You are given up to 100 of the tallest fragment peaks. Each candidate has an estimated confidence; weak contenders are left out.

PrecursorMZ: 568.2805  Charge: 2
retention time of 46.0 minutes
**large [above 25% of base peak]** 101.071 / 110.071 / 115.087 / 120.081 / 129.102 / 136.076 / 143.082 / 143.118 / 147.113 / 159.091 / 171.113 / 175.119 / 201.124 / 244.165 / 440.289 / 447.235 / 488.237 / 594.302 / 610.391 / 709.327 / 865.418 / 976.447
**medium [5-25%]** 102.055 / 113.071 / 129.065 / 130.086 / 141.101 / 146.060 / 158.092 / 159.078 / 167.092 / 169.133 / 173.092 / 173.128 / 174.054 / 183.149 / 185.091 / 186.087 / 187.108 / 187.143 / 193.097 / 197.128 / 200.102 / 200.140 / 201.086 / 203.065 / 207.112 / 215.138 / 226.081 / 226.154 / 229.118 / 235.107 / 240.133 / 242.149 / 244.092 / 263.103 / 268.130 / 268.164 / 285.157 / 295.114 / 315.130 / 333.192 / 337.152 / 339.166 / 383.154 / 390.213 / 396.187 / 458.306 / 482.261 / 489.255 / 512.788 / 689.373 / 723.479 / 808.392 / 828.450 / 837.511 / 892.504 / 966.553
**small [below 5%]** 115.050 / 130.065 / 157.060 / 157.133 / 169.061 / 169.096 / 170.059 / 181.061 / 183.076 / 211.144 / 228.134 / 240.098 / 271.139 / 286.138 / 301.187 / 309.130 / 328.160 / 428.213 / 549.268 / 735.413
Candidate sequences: {"AAQGVDFGGWK": 0.99}
PTMs: none | Calculated monoisotopic mass: 1134.5458 Da | Mass error: +0.6 ppm | Matched intensity: 40% | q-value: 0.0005 | Neutral mass: 1134.546 Da
Fragment assignments: imm. Q (101.071), a2 (115.087), imm. F (120.081), y1-18 (129.102), y1-17 (130.086), b2 (143.082), y1 (147.113), imm. W (159.091), b3 (271.139), int. QGV (285.157), b4 (328.160), y2 (333.192), y3 (390.213), y7-17^2+ (396.187), y4 (447.235), y9-18^2+ (488.237), y5 (594.302), y6 (709.327), y7 (808.392), y8 (865.418), y9-17 (976.447)

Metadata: Cleaved with trypsin. The spectra come from Q Exactive, and fragmentation was by HCD.